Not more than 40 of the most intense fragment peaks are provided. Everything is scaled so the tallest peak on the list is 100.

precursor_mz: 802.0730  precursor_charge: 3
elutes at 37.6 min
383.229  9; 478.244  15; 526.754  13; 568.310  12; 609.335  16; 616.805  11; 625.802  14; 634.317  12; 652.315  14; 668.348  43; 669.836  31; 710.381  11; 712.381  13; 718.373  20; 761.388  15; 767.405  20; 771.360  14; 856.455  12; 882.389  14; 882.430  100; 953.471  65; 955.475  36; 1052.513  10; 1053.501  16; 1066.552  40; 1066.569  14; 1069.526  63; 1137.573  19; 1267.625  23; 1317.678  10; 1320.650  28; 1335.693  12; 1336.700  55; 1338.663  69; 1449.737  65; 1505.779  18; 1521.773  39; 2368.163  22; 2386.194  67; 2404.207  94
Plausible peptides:
1. QGKEDNVLANPTALADGTLSAYR (90%)
PTMs: none
Calculated monoisotopic mass: 2403.2030 Da
Precursor error: -2.4 ppm
Intensity explained: 68%
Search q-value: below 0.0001
Protein match: TonB-dependent siderophore receptor (CA606_00555, A0A290MQS9)
Taxon: Caulobacter vibrioides
Neutral mass: 2403.197 Da
Peak assignments: {"y5": 609.335, "y6": 710.381, "y7": 767.405, "y8": 882.430, "y9": 953.471, "y10": 1066.552, "y13": 1335.693, "y13^2": 668.348, "y14": 1449.737, "b7": 771.360, "b9": 955.475, "b9^2": 478.244, "b10": 1069.526, "b12": 1267.625, "b12^2": 634.317, "b13": 1338.663, "b13^2": 669.836, "y13-18": 1317.678, "b10-17^2": 526.754, "b12-17^2": 625.802, "b13-18": 1320.650, "p": 2404.207, "int. PTAL": 383.229}

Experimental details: Sampled organism(s): Caulobacter vibrioides NA1000. The enzyme used for digestion was trypsin. The instrument used was timsTOF Pro.